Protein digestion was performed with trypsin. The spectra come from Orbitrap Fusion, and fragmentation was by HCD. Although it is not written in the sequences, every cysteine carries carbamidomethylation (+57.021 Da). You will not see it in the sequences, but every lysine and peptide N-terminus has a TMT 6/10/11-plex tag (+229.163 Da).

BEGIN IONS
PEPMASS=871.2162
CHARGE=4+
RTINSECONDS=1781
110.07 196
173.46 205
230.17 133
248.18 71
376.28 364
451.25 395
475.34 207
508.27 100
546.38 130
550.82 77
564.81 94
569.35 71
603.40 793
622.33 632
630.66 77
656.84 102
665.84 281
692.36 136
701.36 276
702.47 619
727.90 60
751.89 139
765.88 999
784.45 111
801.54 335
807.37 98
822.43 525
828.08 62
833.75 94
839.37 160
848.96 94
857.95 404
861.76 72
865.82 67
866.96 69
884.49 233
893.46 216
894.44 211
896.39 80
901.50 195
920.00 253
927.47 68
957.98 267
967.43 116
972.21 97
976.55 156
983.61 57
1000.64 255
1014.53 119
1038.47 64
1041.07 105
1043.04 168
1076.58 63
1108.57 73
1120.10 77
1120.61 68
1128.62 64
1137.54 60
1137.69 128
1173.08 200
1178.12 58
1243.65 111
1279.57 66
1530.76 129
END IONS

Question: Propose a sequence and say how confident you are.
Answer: RLEASDGGLDSAELAAELGMEHQAVVGAVK [high]

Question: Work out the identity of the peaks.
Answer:
m/z 376.28: y1
m/z 475.34: y2
m/z 546.38: y3
m/z 603.40: y4
m/z 702.47: y5
m/z 801.54: y6
m/z 1000.64: y8
m/z 1137.69: y9
m/z 569.35: y9^2
m/z 727.90: y12^2
m/z 784.45: y13^2
m/z 848.96: y14^2
m/z 884.49: y15^2
m/z 920.00: y16^2
m/z 976.55: y17^2
m/z 1041.07: y18^2
m/z 1076.58: y19^2
m/z 1120.10: y20^2
m/z 901.50: b6
m/z 451.25: b6^2
m/z 508.27: b8^2
m/z 1128.62: b9
m/z 564.81: b9^2
m/z 1243.65: b10
m/z 622.33: b10^2
m/z 665.84: b11^2
m/z 701.36: b12^2
m/z 1530.76: b13
m/z 765.88: b13^2
m/z 822.43: b14^2
m/z 857.95: b15^2
m/z 893.46: b16^2
m/z 957.98: b17^2
m/z 1014.53: b18^2
m/z 1043.04: b19^2
m/z 1108.57: b20^2
m/z 1173.08: b21^2
m/z 828.08: b22^3
m/z 894.44: b24^3
m/z 927.47: b25^3
m/z 983.61: y8-NH3
m/z 656.84: b11-H2O^2
m/z 692.36: b12-H2O^2
m/z 866.96: parent-NH3^4
m/z 110.07: imm H
m/z 230.17: whole tag

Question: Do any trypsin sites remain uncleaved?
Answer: Uncut after R1; total 1.